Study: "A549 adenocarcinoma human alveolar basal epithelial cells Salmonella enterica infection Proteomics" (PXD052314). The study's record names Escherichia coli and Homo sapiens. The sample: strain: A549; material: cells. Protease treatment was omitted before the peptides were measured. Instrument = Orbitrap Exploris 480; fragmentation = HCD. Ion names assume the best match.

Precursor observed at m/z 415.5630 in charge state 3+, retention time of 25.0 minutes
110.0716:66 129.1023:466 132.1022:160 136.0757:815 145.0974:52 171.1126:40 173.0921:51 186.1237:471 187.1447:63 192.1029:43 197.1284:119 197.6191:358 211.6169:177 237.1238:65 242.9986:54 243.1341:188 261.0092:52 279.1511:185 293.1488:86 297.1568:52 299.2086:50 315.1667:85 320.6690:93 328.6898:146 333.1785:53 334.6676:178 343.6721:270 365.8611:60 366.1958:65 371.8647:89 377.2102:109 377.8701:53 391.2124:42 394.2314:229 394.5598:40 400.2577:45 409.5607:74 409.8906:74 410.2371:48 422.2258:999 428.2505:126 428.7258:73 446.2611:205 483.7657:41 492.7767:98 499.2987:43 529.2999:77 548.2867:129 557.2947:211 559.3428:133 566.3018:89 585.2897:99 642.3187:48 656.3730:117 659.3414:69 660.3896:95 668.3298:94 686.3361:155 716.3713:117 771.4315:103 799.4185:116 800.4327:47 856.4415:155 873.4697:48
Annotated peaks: 132.1022 = y_1+ | 446.2611 = y_4+ | 559.3428 = y_5+ | 660.3896 = y_6+ | 422.2258 = b_4+ | 211.6169 = b_4++ | 585.2897 = b_5+ | 293.1488 = b_5++ | 686.3361 = b_6+ | 343.6721 = b_6++ | 799.4185 = b_7+ | 856.4415 = b_8+ | 428.7258 = b_8++ | 492.7767 = b_9++ | 557.2947 = b_10++ | 243.1341 = y_2-H2O+ | 428.2505 = y_4-H2O+ | 668.3298 = b_6-H2O+ | 334.6676 = b_6-H2O++ | 391.2124 = b_7-H2O++ | 483.7657 = b_9-H2O++ | 548.2867 = b_10-H2O++ | 394.2314 = a_4+ | 771.4315 = a_7+ | 409.5607 = precursor-H2O+++ | 409.8906 = precursor-NH3+++ | 171.1126 = IG internal | 186.1237 = GK internal | 297.1568 = GKE-H2O internal | 299.2086 = IGK internal | 315.1667 = GKE internal | 400.2577 = TIGK internal | 110.0716 = H immonium | 136.0757 = Y immonium
Candidate: ARGHYTIGKEI
ID confidence: 99%
PTMs: none
Elemental formula: C55H89N17O16
Theoretical neutral mass: 1243.6673 Da
Share of listed intensity explained: 67%
Measured neutral mass: 1243.667 Da
Order not fixed by the main ion series: A1-H4